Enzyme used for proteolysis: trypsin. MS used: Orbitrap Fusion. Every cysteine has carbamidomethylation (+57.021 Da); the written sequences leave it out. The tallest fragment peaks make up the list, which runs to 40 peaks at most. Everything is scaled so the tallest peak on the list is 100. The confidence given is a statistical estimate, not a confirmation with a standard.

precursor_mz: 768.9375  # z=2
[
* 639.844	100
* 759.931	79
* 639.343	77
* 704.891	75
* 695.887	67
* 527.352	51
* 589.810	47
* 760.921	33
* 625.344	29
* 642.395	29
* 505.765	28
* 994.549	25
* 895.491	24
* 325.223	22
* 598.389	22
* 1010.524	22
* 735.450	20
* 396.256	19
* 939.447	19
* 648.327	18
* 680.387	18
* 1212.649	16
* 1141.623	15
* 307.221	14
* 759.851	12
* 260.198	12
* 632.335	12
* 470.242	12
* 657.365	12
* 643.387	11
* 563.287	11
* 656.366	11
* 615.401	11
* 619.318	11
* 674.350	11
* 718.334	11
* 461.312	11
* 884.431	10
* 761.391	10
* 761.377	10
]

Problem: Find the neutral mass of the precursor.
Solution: 1535.860 Da; that is (m/z − 1.00728) times 2.

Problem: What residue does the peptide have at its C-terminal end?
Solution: Lysine, K.

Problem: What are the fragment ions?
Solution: 260.198 y2; 527.352 y5; 598.389 y6; 735.450 y7; 994.549 y9; 1141.623 y10; 1212.649 y11; 656.366 y12^2+; 704.891 y13^2+; 325.223 b3; 396.256 b4; 642.395 b6; 470.242 b8^2+; 1010.524 b9; 505.765 b9^2+; 589.810 b11^2+; 639.343 b12^2+; 695.887 b13^2+; 759.931 parent-H2O^2+; 639.844 b12^2+ iso1

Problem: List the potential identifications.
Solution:
#1 KPVAFVCHAPAVLK, probability 99%

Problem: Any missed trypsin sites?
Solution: None present.

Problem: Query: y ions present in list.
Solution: y2, y5, y6, y7, y9, y10, y11, y12 and y13.

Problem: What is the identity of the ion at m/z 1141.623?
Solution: Identity of m/z 1141.623: y10 - the last 10 residues (FVCHAPAVLK), charge 1+.

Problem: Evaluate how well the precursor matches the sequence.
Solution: Using the theoretical m/z of 768.9396, one obtains an error of -2.7 ppm.